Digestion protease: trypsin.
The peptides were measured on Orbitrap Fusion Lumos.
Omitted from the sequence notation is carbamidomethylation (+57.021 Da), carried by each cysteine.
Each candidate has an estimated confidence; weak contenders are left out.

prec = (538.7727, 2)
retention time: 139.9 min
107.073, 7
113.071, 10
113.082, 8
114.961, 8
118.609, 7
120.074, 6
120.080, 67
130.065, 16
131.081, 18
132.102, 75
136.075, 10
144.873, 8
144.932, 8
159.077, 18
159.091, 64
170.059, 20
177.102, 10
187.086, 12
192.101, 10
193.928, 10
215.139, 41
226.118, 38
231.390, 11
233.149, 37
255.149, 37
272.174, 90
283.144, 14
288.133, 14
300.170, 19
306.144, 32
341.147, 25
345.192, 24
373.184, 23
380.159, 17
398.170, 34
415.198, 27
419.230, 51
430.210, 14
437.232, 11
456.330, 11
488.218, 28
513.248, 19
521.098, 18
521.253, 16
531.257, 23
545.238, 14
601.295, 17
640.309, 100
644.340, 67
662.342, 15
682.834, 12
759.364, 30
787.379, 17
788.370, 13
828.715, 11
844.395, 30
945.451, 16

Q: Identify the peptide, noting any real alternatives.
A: WLDPGAFGTL
Est. probability: 99%

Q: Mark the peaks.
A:
| m/z | ion |
|---|---|
| 132.10 | y1+ |
| 233.15 | y2+ |
| 437.23 | y4+ |
| 662.34 | y7+ |
| 300.17 | b2+ |
| 415.20 | b3+ |
| 640.31 | b6+ |
| 787.38 | b7+ |
| 844.40 | b8+ |
| 945.45 | b9+ |
| 215.14 | y2-H2O+ |
| 419.23 | y4-H2O+ |
| 644.34 | y7-H2O+ |
| 759.36 | y8-H2O+ |
| 272.17 | a2+ |
| 131.08 | GT-CO internal |
| 159.08 | GT internal |
| 226.12 | PGA internal |
| 288.13 | FGT-H2O internal |
| 306.14 | FGT internal |
| 341.15 | DPGA internal |
| 373.18 | PGAF internal |
| 430.21 | PGAFG internal |
| 531.26 | PGAFGT internal |
| 120.08 | imm(F) |
| 159.09 | imm(W) |

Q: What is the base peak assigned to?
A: The identity of the m/z 640.309 peak is b6+: the first 6 residues (WLDPGA), charge 1+.

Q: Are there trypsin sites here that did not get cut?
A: Count: 0.

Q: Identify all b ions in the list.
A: b2, b3, b6, b7, b8 and b9.